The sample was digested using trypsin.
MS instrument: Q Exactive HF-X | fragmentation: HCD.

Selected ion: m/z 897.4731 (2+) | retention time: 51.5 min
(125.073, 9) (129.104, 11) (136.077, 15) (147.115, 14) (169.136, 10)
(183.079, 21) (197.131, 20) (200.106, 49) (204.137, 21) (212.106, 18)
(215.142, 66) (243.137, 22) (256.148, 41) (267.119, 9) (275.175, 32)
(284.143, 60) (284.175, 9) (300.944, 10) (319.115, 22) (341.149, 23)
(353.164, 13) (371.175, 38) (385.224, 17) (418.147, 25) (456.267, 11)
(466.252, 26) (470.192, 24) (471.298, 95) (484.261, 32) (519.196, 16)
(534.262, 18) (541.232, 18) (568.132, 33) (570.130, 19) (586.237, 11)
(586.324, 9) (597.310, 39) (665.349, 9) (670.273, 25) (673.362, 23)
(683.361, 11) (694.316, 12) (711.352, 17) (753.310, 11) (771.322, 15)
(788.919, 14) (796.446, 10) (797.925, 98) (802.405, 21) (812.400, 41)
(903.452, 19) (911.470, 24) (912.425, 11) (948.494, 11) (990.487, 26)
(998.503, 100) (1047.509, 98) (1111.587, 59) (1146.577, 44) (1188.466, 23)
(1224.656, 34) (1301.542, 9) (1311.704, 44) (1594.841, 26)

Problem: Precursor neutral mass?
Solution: Computed: 1792.932 Da. Method: (m/z − 1.00728) × 2.

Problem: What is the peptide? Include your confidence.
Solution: AQPWSLISVTNPDTHK (99%)

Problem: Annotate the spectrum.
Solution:
- 147.115: y1
- 284.175: y2
- 385.224: y3
- 597.310: y5
- 711.352: y6
- 812.400: y7
- 911.470: y8
- 998.503: y9
- 1111.587: y10
- 1311.704: y12
- 1594.841: y14
- 797.925: y14²⁺
- 200.106: b2
- 683.361: b6
- 796.446: b7
- 129.104: y1-H2O
- 788.919: y14-H2O²⁺
- 183.079: b2-NH3
- 665.349: b6-H2O
- 353.164: internal PWS-H2O
- 371.175: internal PWS
- 484.261: internal PWSL